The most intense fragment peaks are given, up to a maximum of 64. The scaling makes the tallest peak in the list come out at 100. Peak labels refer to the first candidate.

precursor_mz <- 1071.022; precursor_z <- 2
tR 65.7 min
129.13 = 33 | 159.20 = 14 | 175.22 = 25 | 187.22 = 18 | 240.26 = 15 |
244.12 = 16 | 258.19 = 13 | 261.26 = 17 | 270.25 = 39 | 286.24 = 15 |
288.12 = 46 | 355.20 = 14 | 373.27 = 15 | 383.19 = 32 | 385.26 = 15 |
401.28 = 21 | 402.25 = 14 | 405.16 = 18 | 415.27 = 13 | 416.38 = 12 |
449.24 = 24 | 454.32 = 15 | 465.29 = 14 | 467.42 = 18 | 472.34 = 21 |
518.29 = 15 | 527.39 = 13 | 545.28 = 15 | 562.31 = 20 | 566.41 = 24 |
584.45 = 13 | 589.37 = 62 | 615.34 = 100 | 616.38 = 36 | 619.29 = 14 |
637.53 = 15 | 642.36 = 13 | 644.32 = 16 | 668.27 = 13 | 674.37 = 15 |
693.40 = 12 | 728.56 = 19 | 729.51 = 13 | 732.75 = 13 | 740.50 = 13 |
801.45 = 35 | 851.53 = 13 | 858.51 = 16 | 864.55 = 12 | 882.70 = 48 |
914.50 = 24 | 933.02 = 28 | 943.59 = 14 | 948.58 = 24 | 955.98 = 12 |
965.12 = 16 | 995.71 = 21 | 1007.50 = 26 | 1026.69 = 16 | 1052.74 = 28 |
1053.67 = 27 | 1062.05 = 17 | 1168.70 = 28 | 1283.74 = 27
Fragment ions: 159.20 (a2); 175.22 (y1); 187.22 (b2); 270.25 (b3-H2O); 286.24 (y2-H2O); 288.12 (b3); 373.27 (a4); 383.19 (b4-H2O); 401.28 (b4); 405.16 (y3); 454.32 (b5-H2O); 472.34 (b5); 518.29 (y4); 589.37 (y5); 642.36 (y11++); 729.51 (b7); 801.45 (y7); 858.51 (b8); 948.58 (y8); 1062.05 (p-H2O++); 1168.70 (y10); 1283.74 (y11)
Likeliest peptide: SVTLAEKEN(deam)GYFPDAITER
How sure: very high
Alternative assignments: none found
Modifications: deamidation on N9
Share of listed intensity explained: 38%
Bonds covered: 13 of 18
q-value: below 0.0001

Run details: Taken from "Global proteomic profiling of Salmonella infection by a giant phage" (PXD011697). Sample details: organism: Salmonella enterica serovar Typhimurium; material: cells; medium: M9CA medium with glucose. The protease used was trypsin. Instrument: Orbitrap Fusion Lumos. The fragment scans are low resolution (about ±0.5 m/z).